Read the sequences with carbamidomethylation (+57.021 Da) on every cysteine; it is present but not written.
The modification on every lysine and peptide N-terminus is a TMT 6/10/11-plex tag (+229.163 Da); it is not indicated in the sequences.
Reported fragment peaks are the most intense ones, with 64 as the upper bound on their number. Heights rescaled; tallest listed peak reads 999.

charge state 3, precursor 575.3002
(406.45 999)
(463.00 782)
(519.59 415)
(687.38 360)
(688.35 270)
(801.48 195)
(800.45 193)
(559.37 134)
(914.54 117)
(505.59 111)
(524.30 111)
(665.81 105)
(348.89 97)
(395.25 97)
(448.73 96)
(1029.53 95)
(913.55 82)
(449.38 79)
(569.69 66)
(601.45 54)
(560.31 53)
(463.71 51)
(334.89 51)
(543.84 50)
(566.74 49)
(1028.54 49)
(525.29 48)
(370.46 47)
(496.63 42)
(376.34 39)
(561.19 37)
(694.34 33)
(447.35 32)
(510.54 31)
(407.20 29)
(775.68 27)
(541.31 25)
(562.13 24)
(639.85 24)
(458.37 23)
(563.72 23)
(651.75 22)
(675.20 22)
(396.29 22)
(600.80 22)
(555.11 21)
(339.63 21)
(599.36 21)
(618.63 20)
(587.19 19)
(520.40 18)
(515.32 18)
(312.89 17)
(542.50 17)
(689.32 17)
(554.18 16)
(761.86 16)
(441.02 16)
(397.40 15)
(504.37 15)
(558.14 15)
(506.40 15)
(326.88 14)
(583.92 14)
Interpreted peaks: 348.89 (b4^2+) | 395.25 (y3) | 396.29 (y3 iso1) | 406.45 (b5^2+) | 448.73 (y7-17^2+ or y7-18^2+) | 458.37 (b2) | 463.00 (b6^2+) | 519.59 (b7^2+) | 524.30 (y4) | 525.29 (y4 iso1) | 559.37 (b3) | 560.31 (b3 iso1) | 600.80 (b8^2+) | 665.81 (b9^2+) | 687.38 (y5) | 775.68 (b11^2+) | 800.45 (y6) | 913.55 (y7) | 1028.54 (y8)
Assignment: EVTHDLLYEGYR
Probability correct: 99%
Intensity explained: 66%; Bonds covered: 9 of 11; Source protein: Septin-1 (SEPTIN1, Q8WYJ6); Protein positions: 284-295; Residues whose order the peaks leave open: E1-V2, G10-Y11

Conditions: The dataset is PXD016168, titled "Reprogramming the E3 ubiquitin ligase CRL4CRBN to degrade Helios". The sample is from Homo sapiens. Recorded for this sample: run type: fraction series; strain: Jurkat; material: cells; health: T-cell acute lymphoblastic leukemia cell line; time: 4 hours; tmt channels: vehicle (DMSO) x3, ALV1 1 µM, ALV2 1 µM; fraction: 15. enzyme=trypsin. For these measurements the instrument was Orbitrap Fusion Lumos and fragmentation was done by CID. The fragment scans are low resolution (about ±0.5 m/z).